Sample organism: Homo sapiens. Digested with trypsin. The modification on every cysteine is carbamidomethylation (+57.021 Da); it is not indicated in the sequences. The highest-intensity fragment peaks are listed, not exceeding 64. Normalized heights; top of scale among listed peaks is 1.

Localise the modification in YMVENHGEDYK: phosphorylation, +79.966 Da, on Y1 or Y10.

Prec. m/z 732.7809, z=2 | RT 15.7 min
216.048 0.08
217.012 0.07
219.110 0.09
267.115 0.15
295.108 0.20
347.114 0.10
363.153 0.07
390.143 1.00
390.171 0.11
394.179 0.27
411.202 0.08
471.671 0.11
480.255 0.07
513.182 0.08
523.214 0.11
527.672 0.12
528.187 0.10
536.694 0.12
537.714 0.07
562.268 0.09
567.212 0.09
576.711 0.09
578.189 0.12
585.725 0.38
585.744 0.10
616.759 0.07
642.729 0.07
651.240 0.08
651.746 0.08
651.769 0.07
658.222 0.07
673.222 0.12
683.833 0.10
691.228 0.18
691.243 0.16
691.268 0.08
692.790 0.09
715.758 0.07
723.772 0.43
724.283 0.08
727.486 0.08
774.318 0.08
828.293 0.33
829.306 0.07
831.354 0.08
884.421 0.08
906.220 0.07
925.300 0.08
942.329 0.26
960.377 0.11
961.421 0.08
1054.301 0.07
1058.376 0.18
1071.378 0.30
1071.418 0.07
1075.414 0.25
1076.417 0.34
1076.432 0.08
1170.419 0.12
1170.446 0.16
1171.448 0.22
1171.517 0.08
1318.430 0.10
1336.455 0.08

When tested against y2 at 390.143, y9 2+ at 585.725 and y6 at 828.293, the placement at Y10 holds and the placement at Y1 does not. The position is Y10, as in YMVENHGEDY[Phospho]K.

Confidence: near certain
Peaks accounted for:
y2 +Y[Phospho]K 390.143
y5 +GED 691.228
y6 +H 828.293
y7 +N 942.329
y7 2+ 471.671
y8 +E 1071.378
y9 +V 1170.446
y9 2+ 585.725
y10 2+ +M 651.240
b2 +YM 295.108
b3 +V 394.179
b4 +E 523.214
b6 +NH 774.318
b7 +G 831.354
b8 +E 960.377
b9 +D 1075.414
b10 +Y[Phospho] 1318.430
y5-H2O 673.222
y7-NH3 925.300
y8-NH3 2+ 527.672
y9-H2O 2+ 576.711
y10-NH3 2+ 642.729
b9-NH3 1058.376
a2 267.115
prec-H2O 2+ 723.772
y10 2+ 13C 651.746
b9 13C 1076.417
y9 13C 1171.448